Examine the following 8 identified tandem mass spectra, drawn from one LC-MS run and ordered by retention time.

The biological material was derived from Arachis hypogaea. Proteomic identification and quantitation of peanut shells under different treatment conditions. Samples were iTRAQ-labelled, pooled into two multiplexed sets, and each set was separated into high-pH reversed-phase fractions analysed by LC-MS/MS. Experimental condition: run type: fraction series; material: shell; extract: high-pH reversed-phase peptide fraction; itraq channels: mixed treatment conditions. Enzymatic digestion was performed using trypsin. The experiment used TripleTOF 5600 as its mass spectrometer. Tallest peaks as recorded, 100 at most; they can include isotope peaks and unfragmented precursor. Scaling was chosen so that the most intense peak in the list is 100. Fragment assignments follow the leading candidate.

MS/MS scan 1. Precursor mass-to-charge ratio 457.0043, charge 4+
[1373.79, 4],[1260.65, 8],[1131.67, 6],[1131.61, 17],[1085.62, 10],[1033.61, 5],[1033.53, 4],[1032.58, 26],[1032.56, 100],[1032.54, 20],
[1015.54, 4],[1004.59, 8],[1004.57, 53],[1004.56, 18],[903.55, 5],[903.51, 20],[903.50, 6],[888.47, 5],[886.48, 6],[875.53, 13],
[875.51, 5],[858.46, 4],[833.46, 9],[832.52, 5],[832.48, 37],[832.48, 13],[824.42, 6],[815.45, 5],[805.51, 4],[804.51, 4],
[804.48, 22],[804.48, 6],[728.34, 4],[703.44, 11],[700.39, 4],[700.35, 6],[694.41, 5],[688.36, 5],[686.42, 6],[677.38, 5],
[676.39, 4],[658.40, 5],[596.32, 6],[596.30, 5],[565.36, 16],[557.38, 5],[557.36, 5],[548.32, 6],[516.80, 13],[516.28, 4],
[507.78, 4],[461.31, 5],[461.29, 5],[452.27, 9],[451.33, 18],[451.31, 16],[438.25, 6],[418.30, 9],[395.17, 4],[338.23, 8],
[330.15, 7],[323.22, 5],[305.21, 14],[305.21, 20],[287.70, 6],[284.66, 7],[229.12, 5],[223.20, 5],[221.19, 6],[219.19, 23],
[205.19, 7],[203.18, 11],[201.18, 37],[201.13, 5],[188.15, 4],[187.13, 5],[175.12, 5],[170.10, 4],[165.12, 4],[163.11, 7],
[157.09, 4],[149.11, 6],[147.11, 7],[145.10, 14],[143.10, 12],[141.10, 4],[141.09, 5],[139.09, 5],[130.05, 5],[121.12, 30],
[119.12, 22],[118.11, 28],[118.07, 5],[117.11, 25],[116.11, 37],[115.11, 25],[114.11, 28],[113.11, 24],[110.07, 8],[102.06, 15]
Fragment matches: 451.33 [y1] | 565.36 [y2] | 694.41 [y3] | 418.30 [b1] | 287.70 [b2++] | 703.44 [b3] | 832.48 [b4] | 903.51 [b5] | 452.27 [b5++] | 1032.56 [b6] | 1131.61 [b7] | 1260.65 [b8] | 548.32 [y2-NH3] | 676.39 [y3-H2O] | 677.38 [y3-NH3] | 557.38 [b2-NH3] | 686.42 [b3-NH3] | 815.45 [b4-NH3] | 886.48 [b5-NH3] | 1015.54 [b6-NH3] | 507.78 [b6-H2O++] | 804.48 [a4] | 1004.56 [a6] | 102.06 [imm. E] | 305.21 [cleaved tag] | 113.11 [reporter] | 114.11 [reporter] | 115.11 [reporter] | 116.11 [reporter] | 117.11 [reporter] | 118.11 [reporter] | 119.12 [reporter] | 121.12 [reporter]
Candidate: [+304.2054]-LREEAEVENK[+304.2054] (high)
Mass error: -17.6 ppm | Explained intensity: 51%

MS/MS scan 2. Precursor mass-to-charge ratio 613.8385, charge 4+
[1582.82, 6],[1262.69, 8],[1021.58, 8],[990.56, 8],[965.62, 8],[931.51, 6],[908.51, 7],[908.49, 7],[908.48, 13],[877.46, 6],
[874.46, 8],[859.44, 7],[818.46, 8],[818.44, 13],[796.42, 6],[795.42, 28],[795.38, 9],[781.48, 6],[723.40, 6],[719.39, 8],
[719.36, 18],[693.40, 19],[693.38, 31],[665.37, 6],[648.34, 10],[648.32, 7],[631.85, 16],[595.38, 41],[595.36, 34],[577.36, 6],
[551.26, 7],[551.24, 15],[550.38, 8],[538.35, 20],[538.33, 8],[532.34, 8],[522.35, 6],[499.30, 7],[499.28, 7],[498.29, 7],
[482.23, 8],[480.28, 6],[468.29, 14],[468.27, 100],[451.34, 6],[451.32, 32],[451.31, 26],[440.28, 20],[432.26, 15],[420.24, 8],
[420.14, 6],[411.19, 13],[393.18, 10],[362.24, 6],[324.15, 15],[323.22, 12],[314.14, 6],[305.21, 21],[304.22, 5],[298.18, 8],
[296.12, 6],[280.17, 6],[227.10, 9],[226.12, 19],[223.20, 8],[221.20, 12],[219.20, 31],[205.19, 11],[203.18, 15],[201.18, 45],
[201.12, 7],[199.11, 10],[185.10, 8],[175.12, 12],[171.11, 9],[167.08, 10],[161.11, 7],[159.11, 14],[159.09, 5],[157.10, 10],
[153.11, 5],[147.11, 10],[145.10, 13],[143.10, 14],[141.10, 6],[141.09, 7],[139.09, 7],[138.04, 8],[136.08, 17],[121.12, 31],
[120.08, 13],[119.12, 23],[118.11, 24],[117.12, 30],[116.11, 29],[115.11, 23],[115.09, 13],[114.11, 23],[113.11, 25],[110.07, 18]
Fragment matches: 451.32 [y1] | 538.35 [y2] | 595.38 [y3] | 781.48 [y5] | 1262.69 [y10] | 631.85 [y10++] | 468.27 [b1] | 693.40 [b3] | 877.46 [b5] | 990.56 [b6] | 577.36 [y3-H2O] | 723.40 [y12-NH3++] | 1582.82 [b12-H2O] | 440.28 [a1] | 296.12 [int PES-H2O] | 314.14 [int PES] | 498.29 [int PSLVT] | 136.08 [imm. Y] | 305.21 [cleaved tag] | 113.11 [reporter] | 114.11 [reporter] | 115.11 [reporter] | 116.11 [reporter] | 117.12 [reporter] | 118.11 [reporter] | 119.12 [reporter] | 121.12 [reporter]
Candidate: [+304.2054]-YPQPSLVTPPESASVGSK[+304.2054] (high)
Mass error: -9.0 ppm | Explained intensity: 40%

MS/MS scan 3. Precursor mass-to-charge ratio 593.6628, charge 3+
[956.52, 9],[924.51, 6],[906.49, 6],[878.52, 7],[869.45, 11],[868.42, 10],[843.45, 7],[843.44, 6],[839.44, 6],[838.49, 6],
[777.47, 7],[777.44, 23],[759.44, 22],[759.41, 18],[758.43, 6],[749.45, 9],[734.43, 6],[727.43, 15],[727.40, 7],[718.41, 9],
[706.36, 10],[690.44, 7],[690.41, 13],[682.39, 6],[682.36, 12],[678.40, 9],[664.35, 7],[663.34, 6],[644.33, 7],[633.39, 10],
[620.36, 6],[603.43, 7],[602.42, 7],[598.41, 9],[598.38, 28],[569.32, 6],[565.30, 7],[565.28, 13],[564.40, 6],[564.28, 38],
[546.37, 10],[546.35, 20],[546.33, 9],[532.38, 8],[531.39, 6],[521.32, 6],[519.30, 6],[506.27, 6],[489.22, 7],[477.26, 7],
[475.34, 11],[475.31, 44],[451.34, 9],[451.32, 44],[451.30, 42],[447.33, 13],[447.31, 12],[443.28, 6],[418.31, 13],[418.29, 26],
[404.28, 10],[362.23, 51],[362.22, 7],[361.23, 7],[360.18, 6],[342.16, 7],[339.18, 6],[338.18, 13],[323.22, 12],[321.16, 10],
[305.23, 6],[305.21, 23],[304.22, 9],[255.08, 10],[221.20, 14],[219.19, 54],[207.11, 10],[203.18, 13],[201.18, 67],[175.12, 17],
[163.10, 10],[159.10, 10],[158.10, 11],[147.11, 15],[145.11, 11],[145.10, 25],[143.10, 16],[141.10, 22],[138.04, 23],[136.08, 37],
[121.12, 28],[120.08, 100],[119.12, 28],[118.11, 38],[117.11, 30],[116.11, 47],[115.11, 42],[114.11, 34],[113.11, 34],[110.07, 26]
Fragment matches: 451.32 [y1] | 598.38 [y2] | 727.43 [y3] | 362.23 [b1] | 475.31 [b2] | 546.35 [b3] | 633.39 [b4] | 690.41 [b5] | 777.44 [b6] | 924.51 [b7] | 565.30 [y7-NH3++] | 644.33 [y9-NH3++] | 759.44 [b6-H2O] | 906.49 [b7-H2O] | 447.33 [a2] | 113.11 [reporter] | 114.11 [reporter] | 115.11 [reporter] | 116.11 [reporter] | 117.11 [reporter] | 118.11 [reporter] | 119.12 [reporter] | 121.12 [reporter]
Candidate: [+304.2054]-GIASGSFQEFK[+304.2054] (high)
Mass error: -8.9 ppm | Explained intensity: 36%

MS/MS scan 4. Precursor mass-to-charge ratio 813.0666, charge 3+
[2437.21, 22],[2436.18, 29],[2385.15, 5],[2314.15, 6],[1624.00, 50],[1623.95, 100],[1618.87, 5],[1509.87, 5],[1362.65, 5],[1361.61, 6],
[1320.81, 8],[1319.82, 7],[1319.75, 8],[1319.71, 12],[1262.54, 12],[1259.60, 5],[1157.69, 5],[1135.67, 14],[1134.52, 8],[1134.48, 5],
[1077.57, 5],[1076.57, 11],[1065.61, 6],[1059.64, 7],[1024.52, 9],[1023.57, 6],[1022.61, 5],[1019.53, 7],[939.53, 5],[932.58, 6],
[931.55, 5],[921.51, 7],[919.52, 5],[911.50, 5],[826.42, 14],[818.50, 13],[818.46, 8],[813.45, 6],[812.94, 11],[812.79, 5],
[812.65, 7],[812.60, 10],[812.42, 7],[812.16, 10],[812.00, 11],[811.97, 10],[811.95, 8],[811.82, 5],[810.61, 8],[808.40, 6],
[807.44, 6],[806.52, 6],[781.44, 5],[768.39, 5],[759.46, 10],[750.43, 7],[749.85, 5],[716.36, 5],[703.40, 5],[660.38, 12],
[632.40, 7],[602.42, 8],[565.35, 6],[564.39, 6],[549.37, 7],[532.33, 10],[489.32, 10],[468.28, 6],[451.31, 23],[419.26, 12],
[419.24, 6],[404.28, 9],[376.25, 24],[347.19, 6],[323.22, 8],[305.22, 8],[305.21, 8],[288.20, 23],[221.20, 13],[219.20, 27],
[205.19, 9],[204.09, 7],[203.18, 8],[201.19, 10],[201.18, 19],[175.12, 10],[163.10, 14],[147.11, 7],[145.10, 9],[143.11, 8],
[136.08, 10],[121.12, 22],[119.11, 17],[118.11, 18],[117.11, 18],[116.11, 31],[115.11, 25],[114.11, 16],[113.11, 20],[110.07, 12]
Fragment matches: 175.12 [y1] | 1134.48 [y10] | 1262.54 [y11] | 1361.61 [y12] | 749.85 [y13++] | 826.42 [b5] | 1076.57 [b7] | 808.40 [b5-H2O] | 921.51 [b6-H2O] | 110.07 [imm. H] | 113.11 [reporter] | 114.11 [reporter] | 115.11 [reporter] | 116.11 [reporter] | 117.11 [reporter] | 118.11 [reporter] | 119.11 [reporter] | 121.12 [reporter] | 1077.57 [b7 13C]
Candidate: [+304.2054]-GSFETIHVQDAMGHEFATR (fairly high)
Mass error: -0.8 ppm | Explained intensity: 23%

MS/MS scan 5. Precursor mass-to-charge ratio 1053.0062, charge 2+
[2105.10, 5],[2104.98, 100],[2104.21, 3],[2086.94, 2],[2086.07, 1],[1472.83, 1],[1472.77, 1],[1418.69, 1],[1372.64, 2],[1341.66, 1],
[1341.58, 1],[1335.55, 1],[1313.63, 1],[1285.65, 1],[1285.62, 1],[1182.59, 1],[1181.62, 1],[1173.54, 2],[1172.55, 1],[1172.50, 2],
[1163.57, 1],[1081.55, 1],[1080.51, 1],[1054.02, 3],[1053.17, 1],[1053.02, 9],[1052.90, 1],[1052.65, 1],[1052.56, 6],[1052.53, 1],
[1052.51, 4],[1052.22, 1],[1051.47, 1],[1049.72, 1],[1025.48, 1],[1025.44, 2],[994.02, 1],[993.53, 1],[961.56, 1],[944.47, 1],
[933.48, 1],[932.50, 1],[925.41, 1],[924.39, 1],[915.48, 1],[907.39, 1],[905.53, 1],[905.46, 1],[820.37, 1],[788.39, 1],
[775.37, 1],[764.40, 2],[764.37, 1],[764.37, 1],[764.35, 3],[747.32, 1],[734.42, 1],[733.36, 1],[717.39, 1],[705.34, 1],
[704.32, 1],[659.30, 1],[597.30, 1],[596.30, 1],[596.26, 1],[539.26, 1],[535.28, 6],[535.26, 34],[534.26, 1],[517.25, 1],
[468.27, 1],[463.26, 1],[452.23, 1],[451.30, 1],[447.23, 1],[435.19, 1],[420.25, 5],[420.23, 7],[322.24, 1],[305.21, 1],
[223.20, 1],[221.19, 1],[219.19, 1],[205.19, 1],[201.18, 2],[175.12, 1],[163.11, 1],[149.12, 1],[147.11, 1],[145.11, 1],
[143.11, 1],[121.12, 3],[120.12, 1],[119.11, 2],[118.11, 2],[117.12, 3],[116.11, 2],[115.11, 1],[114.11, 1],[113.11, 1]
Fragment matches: 175.12 [y1] | 764.37 [y7] | 924.39 [y8] | 1025.44 [y9] | 1172.50 [y10] | 535.26 [b2] | 733.36 [b4] | 933.48 [b6] | 435.19 [y3-NH3] | 517.25 [b2-H2O] | 1163.57 [b8-H2O] | 2104.98 [prec] | 113.11 [reporter] | 114.11 [reporter] | 115.11 [reporter] | 116.11 [reporter] | 117.12 [reporter] | 118.11 [reporter] | 119.11 [reporter] | 121.12 [reporter]
Candidate: [+304.2054]-DDPTSLFTC[+57.0215]PAGSNYR (fairly high)
Mass error: +6.7 ppm | Explained intensity: 59%

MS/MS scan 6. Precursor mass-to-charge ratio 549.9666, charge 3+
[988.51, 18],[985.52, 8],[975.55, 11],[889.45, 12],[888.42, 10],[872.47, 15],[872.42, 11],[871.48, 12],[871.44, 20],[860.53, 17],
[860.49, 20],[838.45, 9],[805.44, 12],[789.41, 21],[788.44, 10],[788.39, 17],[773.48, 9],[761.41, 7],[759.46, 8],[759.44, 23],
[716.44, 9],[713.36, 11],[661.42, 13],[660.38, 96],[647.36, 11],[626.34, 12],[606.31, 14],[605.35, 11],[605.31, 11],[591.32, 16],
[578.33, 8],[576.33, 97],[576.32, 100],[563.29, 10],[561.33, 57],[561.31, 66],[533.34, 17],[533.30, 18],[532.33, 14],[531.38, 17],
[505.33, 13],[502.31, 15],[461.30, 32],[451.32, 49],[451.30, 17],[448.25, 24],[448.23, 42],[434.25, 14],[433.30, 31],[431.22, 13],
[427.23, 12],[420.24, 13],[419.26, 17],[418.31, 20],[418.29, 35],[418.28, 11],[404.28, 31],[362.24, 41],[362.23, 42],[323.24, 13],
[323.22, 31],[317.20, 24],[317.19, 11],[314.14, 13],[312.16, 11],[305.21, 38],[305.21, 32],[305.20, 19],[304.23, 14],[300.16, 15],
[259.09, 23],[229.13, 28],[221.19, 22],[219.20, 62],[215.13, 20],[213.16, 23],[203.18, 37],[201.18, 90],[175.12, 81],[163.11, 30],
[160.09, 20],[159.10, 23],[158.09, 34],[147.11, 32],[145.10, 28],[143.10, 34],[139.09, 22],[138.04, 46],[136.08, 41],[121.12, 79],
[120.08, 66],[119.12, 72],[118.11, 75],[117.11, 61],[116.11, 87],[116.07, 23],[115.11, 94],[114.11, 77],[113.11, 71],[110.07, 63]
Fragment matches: 175.12 [y1] | 317.19 [y3] | 448.23 [y4] | 561.31 [y5] | 660.38 [y6] | 759.46 [y7] | 860.49 [y8] | 975.55 [y9] | 362.23 [b1] | 461.30 [b2] | 576.33 [b3] | 788.39 [b5] | 889.45 [b6] | 988.51 [b7] | 158.09 [y1-NH3] | 229.13 [y2-NH3] | 300.16 [y3-NH3] | 871.44 [b6-H2O] | 433.30 [a2] | 305.21 [cleaved tag] | 113.11 [reporter] | 114.11 [reporter] | 115.11 [reporter] | 116.11 [reporter] | 117.11 [reporter] | 118.11 [reporter] | 119.12 [reporter] | 121.12 [reporter]
Candidate: [+304.2054]-GVDPDTVVLMAAR (high)
Mass error: -11.4 ppm | Explained intensity: 44%

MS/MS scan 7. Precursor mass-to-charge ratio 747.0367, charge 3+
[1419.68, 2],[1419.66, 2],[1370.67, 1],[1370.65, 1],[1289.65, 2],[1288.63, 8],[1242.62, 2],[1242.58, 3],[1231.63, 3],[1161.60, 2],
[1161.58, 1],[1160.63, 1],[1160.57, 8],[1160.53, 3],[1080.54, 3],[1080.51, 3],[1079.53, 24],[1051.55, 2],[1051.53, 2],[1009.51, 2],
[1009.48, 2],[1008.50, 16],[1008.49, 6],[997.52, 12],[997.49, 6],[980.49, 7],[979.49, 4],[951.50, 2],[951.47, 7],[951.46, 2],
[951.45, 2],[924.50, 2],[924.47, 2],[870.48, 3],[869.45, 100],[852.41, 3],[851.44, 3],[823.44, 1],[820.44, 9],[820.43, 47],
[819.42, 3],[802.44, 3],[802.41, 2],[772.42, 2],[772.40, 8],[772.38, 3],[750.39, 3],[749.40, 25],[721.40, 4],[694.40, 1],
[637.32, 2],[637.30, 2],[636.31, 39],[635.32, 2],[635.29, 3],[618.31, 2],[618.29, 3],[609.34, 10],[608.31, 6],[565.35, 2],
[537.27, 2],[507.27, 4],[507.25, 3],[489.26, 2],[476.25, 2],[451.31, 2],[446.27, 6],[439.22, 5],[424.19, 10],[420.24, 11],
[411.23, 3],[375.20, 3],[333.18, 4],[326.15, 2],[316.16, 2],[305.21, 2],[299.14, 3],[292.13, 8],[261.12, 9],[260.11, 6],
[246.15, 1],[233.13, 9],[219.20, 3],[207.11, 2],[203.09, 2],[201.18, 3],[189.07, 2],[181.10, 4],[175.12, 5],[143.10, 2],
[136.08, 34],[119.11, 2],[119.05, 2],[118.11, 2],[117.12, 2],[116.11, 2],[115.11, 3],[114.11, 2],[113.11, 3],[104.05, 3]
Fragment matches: 175.12 [y1] | 246.15 [y2] | 333.18 [y3] | 446.27 [y4] | 609.34 [y5] | 772.40 [y6] | 869.45 [y7] | 997.52 [y8] | 1160.57 [y9] | 1231.63 [y10] | 1288.63 [y11] | 1419.68 [y12] | 802.41 [y14++] | 420.24 [b1] | 507.27 [b2] | 636.31 [b3] | 749.40 [b4] | 820.44 [b5] | 951.47 [b6] | 1008.50 [b7] | 1079.53 [b8] | 1242.58 [b9] | 1370.65 [b10] | 316.16 [y3-NH3] | 851.44 [y7-H2O] | 852.41 [y7-NH3] | 979.49 [y8-H2O] | 980.49 [y8-NH3] | 489.26 [b2-H2O] | 618.31 [b3-H2O] | 802.44 [b5-H2O] | 608.31 [a3] | 721.40 [a4] | 189.07 [int MG] | 203.09 [int AM] | 233.13 [int PY-CO] | 260.11 [int AMG] | 261.12 [int PY] | 292.13 [int YQ] | 424.19 [int PYY] | 104.05 [imm. M] | 136.08 [imm. Y] | 113.11 [reporter] | 114.11 [reporter] | 115.11 [reporter] | 116.11 [reporter] | 117.12 [reporter] | 118.11 [reporter] | 119.11 [reporter] | 1009.51 [b7 13C] | 1080.54 [b8 13C] | 1161.58 [y9 13C]
Candidate: [+304.2054]-DSEIAMGAYQPYYLSAR (high)
Mass error: -2.3 ppm | Explained intensity: 73%

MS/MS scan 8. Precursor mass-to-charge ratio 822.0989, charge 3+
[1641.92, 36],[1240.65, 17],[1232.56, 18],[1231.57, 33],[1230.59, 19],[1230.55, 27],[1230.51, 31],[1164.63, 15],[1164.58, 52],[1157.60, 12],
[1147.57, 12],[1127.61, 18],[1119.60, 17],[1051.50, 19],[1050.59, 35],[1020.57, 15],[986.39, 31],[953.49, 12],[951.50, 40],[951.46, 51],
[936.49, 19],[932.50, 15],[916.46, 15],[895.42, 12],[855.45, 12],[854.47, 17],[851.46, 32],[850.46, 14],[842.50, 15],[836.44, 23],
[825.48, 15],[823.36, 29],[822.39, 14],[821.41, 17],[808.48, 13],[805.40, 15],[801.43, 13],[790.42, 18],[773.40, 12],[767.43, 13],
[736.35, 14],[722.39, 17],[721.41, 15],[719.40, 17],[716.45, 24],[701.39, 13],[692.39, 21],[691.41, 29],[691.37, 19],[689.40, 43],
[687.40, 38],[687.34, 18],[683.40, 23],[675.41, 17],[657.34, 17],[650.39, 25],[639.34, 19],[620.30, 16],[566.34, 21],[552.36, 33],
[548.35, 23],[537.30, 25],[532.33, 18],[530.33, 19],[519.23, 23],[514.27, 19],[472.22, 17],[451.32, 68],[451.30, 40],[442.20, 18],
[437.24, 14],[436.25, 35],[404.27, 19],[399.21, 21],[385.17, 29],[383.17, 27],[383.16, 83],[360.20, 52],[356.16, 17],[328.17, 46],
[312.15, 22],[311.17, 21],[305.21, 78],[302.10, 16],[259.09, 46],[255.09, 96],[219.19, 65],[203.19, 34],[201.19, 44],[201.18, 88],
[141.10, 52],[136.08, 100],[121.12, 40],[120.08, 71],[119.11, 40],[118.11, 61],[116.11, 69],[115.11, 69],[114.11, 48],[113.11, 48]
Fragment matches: 451.32 [y1] | 552.36 [y2] | 683.40 [y3] | 436.25 [b1] | 537.30 [b2] | 650.39 [b3] | 721.41 [b4] | 836.44 [b5] | 951.46 [b6] | 1164.58 [b8] | 1147.57 [b8-NH3] | 305.21 [cleaved tag] | 113.11 [reporter] | 114.11 [reporter] | 115.11 [reporter] | 116.11 [reporter] | 118.11 [reporter] | 119.11 [reporter] | 121.12 [reporter]
Candidate: [+304.2054]-MTLADDVNLEEFVMTK[+304.2054] (fairly high)
Mass error: -4.1 ppm | Explained intensity: 27%